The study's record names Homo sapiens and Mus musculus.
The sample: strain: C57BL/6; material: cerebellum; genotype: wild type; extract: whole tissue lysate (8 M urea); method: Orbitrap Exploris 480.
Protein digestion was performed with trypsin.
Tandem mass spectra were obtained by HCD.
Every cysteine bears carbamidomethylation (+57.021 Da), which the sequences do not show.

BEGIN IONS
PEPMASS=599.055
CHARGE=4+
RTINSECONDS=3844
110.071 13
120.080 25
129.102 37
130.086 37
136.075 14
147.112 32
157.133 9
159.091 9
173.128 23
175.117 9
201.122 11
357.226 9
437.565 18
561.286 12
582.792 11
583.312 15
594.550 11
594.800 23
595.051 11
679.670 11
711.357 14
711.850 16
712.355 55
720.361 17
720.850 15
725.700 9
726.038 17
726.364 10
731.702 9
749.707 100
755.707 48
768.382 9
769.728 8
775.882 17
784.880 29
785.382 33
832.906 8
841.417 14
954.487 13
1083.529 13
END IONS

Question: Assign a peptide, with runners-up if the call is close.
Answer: SLRPEEIEELREAFREFDK
How sure: 99%

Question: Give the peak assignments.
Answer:
mz,ion
749.707,b18+++
712.355,b6
130.086,y1-NH3
129.102,y1-H2O
785.382,y12++ 13C
147.112,y1
784.880,y12++
120.080,immonium F
594.800,p-NH3++++
173.128,a2
437.565,y10+++
720.361,y11++
775.882,y12-H2O++
711.850,y11-NH3++
583.312,b5
841.417,y6
711.357,b17+++
954.487,b8
1083.529,b9
561.286,y13+++
595.051,p-NH3++++ 13C
679.670,y16+++
201.122,b2
594.550,p-H2O++++
731.702,y17+++
768.382,b13-NH3++
357.226,b3
832.906,y13-NH3++

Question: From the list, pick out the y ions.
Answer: y1, y6, y10, y11, y12, y13, y16 and y17.